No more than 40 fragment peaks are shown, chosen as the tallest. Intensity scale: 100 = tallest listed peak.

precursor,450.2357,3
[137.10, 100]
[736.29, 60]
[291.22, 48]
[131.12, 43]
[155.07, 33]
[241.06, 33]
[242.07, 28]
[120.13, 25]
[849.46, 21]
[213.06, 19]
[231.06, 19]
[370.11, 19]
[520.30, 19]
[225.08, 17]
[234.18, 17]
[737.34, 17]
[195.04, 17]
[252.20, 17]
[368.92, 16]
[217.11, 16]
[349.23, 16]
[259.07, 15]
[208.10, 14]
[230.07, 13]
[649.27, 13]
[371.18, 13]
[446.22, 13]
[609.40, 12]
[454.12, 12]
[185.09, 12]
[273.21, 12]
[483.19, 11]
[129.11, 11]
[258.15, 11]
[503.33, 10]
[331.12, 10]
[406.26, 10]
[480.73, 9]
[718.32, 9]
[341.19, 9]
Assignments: y(1)-H2O at 137.10, y(1) at 155.07, b(2)-NH3 at 225.08, y(2)-H2O at 273.21, y(2) at 291.22, y(6)^2 at 368.92, y(9)^3 at 370.11, y(3) at 406.26, y(8)-H2O^2 at 480.73, b(4)-NH3 at 483.19, y(4) at 520.30, y(10)-H2O^2 at 609.40, y(5) at 649.27, y(6)-H2O at 718.32, y(6) at 736.29, y(6) M+1 at 737.34, y(7) at 849.46
Possible sequences:
  LQEELSENDK(+8)K(+8) | 0.99
Elemental formula: C43[13C]12H93N11[15N]4O23 | Precursor error: -0.0 ppm | Explained intensity: 52% | Protein match: Structural maintenance of chromosomes protein 2 (SMC2, O95347) | Observed mass: 1347.685 Da

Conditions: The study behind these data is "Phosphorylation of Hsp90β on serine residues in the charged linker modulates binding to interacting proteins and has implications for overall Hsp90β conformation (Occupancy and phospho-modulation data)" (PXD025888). Species: Homo sapiens. Measurements were performed with Orbitrap Fusion as the instrument. Fragments were measured at unit resolution, so match them within 0.5 m/z.